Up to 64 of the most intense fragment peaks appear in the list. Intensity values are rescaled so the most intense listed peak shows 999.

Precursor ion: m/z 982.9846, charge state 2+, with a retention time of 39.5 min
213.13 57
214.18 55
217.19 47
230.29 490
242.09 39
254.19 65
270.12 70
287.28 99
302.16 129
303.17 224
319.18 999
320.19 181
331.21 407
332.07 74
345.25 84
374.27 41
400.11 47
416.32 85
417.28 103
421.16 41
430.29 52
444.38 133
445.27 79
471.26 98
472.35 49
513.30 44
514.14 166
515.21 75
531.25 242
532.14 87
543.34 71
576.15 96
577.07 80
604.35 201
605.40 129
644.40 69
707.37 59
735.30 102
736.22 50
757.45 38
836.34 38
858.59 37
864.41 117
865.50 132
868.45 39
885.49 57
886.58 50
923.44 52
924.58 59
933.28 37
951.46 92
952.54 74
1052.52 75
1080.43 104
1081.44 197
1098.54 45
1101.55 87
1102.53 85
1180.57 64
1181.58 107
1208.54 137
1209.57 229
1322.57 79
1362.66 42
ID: (tmt)-TLC(cam)MESEQILPDGSR - 99%
Molecular formula: C78[13C]4H138N21[15N]O29S2; Calculated mass: 1963.9546 Da; Matched intensity: 54%; Cleavages seen: 11 of 14; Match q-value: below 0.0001; Observed mass: 1963.955 Da
Peak labels:
- 302.16: y3-NH3+
- 303.17: a1+
- 319.18: y3+
- 331.21: b1+
- 416.32: a2+
- 444.38: b2+
- 513.30: y5-H2O+
- 514.14: y5-NH3+
- 515.21: y5-NH3+ iso1
- 531.25: y5+
- 532.14: y5+ iso1
- 604.35: b3+
- 644.40: y6+
- 707.37: a4+
- 735.30: b4+
- 736.22: b4+ iso1
- 757.45: y7+
- 836.34: a5+
- 864.41: b5+
- 868.45: y8-NH3+
- 885.49: y8+
- 923.44: a6+
- 951.46: b6+
- 1052.52: a7+
- 1080.43: b7+
- 1101.55: y10+
- 1180.57: a8+
- 1208.54: b8+

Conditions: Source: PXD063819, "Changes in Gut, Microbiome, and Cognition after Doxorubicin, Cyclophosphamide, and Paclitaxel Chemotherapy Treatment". Sample origin: Mus musculus. Proteins were proteolysed with trypsin. Measurements were performed with Orbitrap Eclipse as the instrument. The fragment scans are low resolution (about ±0.5 m/z).